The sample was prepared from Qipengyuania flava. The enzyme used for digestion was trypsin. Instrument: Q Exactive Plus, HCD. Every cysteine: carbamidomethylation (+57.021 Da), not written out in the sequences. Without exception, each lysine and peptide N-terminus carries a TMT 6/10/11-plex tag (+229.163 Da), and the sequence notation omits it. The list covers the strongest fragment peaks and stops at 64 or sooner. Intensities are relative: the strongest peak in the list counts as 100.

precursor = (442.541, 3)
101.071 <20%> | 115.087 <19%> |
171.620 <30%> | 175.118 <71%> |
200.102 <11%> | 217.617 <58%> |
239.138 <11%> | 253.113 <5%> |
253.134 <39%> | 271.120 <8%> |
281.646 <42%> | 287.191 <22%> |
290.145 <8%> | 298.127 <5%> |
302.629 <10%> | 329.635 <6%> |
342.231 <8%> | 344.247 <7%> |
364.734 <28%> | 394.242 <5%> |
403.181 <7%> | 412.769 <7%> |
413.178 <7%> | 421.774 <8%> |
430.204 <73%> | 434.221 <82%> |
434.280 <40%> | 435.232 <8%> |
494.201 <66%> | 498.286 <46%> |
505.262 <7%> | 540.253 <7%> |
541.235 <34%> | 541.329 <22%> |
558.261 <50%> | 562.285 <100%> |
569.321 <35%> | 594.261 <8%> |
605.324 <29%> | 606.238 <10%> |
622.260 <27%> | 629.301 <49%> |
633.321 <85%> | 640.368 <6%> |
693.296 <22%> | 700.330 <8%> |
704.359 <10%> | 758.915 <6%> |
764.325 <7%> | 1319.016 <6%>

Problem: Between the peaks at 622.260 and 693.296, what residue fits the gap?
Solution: The two peaks differ by 71.036; this matches alanine (A), residue mass 71.037.

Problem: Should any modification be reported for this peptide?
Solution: Yes. Present: oxidation on M2 and oxidation on M9.

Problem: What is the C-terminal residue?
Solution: R, that is, arginine.

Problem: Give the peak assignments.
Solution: 175.12 = y1 +R, 290.15 = y2 +D, 494.20 = y4 +GM[Oxidation], 622.26 = y5 +Q, 693.30 = y6 +A, 764.33 = y7 +A, 287.19 = b1 +G, 434.22 = b2 +M[Oxidation], 505.26 = b3 +A, 562.29 = b4 +G, 633.32 = b5 +A, 704.36 = b6 +A, 430.20 = y4-CH4SO, 558.26 = y5-CH4SO, 302.63 = y5-H2O++, 629.30 = y6-CH4SO, 700.33 = y7-CH4SO, 498.29 = b4-CH4SO, 569.32 = b5-CH4SO, 605.32 = a5, 200.10 = internal-AQ, 101.07 = immonium Q

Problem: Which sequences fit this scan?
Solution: GM[Oxidation]AGAAQGM[Oxidation]DR
ID confidence: 99%

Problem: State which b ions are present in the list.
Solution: b1, b2, b3, b4, b5 and b6.

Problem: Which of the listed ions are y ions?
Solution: y1, y2, y4, y5, y6 and y7.

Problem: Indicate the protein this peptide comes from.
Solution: Uridylate kinase (pyrH, A0A3T1CHP2), residues 60 to 70.

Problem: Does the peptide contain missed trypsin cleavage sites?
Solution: No, none.